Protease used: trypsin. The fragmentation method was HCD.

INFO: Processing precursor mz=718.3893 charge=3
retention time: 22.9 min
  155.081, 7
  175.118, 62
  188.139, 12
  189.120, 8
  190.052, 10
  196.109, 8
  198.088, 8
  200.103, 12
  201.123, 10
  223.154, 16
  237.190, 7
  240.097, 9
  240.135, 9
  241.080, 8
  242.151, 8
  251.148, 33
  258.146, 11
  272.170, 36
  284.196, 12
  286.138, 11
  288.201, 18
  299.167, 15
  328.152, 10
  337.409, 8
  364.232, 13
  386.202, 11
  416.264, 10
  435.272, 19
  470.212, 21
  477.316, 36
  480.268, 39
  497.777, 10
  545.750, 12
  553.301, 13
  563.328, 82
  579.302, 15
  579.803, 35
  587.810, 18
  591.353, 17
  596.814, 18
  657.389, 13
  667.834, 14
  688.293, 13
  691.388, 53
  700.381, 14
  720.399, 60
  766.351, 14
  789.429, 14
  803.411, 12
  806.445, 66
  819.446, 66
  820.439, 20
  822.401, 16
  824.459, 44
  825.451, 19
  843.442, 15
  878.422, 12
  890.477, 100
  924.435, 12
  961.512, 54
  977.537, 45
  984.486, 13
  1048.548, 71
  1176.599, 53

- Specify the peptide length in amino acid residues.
  19 amino acid residues.

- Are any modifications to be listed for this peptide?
  Yes, it is modified: acetylation on K8.

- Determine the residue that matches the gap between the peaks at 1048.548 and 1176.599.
  Spacing 128.051 -> glutamine (Q), residue mass 128.059.

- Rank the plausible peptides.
  HILINESK[+42.0106]QSAAQQGAFLR
Reliability: 99%

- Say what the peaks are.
  175.118 is y1, 288.201 is y2, 435.272 is y3, 563.328 is y5, 691.388 is y6, 819.446 is y7, 890.477 is y8, 961.512 is y9, 1048.548 is y10, 1176.599 is y11, 251.148 is b2, 364.232 is b3, 477.316 is b4, 591.353 is b5, 720.399 is b6, 977.537 is b8, 553.301 is b9++, 596.814 is b10++, 579.803 is y11-H2O++, 789.429 is b7-H2O, 480.268 is b8-H2O++, 587.810 is b10-H2O++, 223.154 is a2, 200.103 is AQ internal, 240.135 is SK[+42.0106]-H2O internal, 258.146 is SK[+42.0106] internal, 299.167 is K[+42.0106]Q internal, 386.202 is SK[+42.0106]Q internal

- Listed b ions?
  b2, b3, b4, b5, b6, b8, b9 and b10.

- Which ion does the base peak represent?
  m/z 890.477 is labelled y8, which refers to the last 8 residues (AQQGAFLR), charge 1+.

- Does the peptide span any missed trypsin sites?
  No missed cleavages.

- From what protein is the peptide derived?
  Trafficking protein particle complex subunit 8 (TRAPPC8, Q9Y2L5), residues 626 to 644.